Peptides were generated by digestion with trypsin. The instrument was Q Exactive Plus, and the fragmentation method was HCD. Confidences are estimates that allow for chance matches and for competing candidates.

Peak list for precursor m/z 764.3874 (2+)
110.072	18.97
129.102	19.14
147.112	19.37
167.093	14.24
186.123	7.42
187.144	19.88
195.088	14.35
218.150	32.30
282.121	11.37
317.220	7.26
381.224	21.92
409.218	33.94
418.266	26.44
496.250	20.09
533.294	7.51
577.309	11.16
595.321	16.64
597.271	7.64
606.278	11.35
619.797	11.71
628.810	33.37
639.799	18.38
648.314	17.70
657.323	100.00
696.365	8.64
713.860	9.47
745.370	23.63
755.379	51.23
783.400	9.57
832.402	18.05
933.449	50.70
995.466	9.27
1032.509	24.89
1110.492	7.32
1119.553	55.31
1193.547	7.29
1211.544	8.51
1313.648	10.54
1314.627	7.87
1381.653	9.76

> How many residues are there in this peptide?
15 residues in total.

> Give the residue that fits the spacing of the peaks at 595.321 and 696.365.
Peak-to-peak difference 101.044; matches threonine (T), residue mass 101.048.

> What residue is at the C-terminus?
Lysine, symbol K.

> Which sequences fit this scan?
TIGHSVTSPDDTVAK
Certainty: very high

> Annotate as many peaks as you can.
imm(H) at 110.072, y1-H2O at 129.102, y1 at 147.112, internal GH-CO at 167.093, a2 at 187.144, internal GH at 195.088, y2 at 218.150, internal GHS at 282.121, y3 at 317.220, a4 at 381.224, b4 at 409.218, y4 at 418.266, b5 at 496.250, y5 at 533.294, b6-H2O at 577.309, b6 at 595.321, b12-H2O++ at 597.271, b12++ at 606.278, y12-H2O++ at 619.797, y12++ at 628.810, y6 at 648.314, y13++ at 657.323, b7 at 696.365, y14++ at 713.860, y7 at 745.370, p-H2O++ at 755.379, b8 at 783.400, y8 at 832.402, y9 at 933.449, b10 at 995.466, y10 at 1032.509, b11 at 1110.492, y11 at 1119.553, b12-H2O at 1193.547, b12 at 1211.544, y13 at 1313.648, b14 at 1381.653